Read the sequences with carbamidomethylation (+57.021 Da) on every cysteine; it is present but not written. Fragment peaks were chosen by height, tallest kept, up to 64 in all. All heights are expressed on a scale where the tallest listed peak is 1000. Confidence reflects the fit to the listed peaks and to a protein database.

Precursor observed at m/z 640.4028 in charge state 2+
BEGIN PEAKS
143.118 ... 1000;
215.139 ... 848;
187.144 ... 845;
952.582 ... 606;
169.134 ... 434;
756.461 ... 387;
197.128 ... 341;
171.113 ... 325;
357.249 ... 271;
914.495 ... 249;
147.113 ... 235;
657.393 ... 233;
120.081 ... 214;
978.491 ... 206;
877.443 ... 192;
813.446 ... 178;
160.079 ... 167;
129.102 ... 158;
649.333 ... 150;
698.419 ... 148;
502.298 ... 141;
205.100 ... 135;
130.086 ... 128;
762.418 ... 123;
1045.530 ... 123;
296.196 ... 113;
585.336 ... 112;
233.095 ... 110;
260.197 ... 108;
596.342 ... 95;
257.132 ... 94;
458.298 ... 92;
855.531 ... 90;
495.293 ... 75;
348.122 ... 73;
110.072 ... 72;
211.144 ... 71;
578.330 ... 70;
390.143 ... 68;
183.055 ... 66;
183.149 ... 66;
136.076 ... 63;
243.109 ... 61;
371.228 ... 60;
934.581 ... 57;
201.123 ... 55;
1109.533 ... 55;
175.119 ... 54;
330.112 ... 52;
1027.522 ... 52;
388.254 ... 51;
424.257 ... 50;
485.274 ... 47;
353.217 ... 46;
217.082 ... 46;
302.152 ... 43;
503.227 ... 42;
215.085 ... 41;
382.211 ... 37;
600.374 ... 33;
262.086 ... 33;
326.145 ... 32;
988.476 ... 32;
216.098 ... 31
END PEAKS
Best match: TLIPVVGAATPIK, probability 99%
PTMs: none
Molecular formula: C60H106N14O16
Calculated monoisotopic mass: 1278.7911 Da
Precursor mass error: -0.1 ppm
Bonds covered: 10 of 12
Species: Spodoptera frugiperda
Measured neutral mass: 1278.791 Da
Specificity: one end was not made by the enzyme
Order not fixed by the main ion series: T1-L2
Annotated peaks: 129.102 -> y1-H2O | 130.086 -> y1-NH3 | 147.113 -> y1 | 183.149 -> internal IP-CO | 187.144 -> a2 | 197.128 -> b2-H2O | 211.144 -> internal IP | 215.139 -> b2 | 260.197 -> y2 | 296.196 -> internal PVV | 353.217 -> internal PVVG | 357.249 -> y3 | 424.257 -> internal PVVGA | 458.298 -> y4 | 495.293 -> internal PVVGAA | 600.374 -> y6 | 657.393 -> y7 | 756.461 -> y8 | 855.531 -> y9 | 952.582 -> y10

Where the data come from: The study's record names Spodoptera frugiperda and Trichoplusia ni. Experimental condition: strain: Sf21; material: cells; extract: tryptic peptides, high pH reversed-phase prefractionated; method: MaxQuant Andromeda peak list, HCD FTMS. Protease used: trypsin. Where isotope peaks gave a fragment's charge, it was converted to its singly charged m/z.